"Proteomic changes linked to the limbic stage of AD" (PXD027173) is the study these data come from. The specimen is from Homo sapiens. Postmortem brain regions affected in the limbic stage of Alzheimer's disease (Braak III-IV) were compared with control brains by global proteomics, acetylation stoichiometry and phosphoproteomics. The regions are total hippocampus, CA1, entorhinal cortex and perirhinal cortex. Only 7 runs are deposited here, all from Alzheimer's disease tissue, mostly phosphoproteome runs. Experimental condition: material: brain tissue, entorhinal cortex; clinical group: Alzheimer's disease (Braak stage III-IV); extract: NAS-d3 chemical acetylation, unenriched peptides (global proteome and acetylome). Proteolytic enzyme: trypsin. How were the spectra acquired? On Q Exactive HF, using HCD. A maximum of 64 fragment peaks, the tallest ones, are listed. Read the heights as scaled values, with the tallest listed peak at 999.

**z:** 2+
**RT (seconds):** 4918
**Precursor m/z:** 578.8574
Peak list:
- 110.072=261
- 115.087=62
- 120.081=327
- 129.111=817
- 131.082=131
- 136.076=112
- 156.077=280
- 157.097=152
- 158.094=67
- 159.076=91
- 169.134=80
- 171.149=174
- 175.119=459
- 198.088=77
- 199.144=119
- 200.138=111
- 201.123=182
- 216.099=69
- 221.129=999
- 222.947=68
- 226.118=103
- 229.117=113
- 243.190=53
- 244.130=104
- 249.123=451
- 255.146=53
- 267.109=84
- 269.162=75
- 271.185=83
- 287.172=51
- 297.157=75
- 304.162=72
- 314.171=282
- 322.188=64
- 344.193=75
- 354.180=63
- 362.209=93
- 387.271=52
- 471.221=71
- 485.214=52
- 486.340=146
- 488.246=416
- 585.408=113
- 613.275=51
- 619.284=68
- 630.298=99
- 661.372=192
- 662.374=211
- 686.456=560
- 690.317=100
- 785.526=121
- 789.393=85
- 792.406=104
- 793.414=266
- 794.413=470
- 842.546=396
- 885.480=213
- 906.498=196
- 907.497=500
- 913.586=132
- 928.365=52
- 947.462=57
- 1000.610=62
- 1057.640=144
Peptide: VGSAGVTVVIVR (99%)
Formula: C51H93N15O15; Theoretical neutral mass: 1155.6976 Da; Mass error: +2.3 ppm; Intensity explained: 25%; Bond coverage: 10 of 11; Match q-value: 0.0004; Species: Homo sapiens; Neutral mass: 1155.700 Da; Specificity: one end was not made by the enzyme; Residues whose order the peaks leave open: I10-V11
Ions assigned:
b2: 157.097
y1-17: 158.094
y1: 175.119
GSA-18 internal: 198.088
GSA internal: 216.099
b3-18: 226.118
b3: 244.130
b4-18: 297.157
b5-18: 354.180
y3: 387.271
y4: 486.340
y5: 585.408
y6: 686.456
y7: 785.526
y8: 842.546
y9: 913.586
y10: 1000.610
y11: 1057.640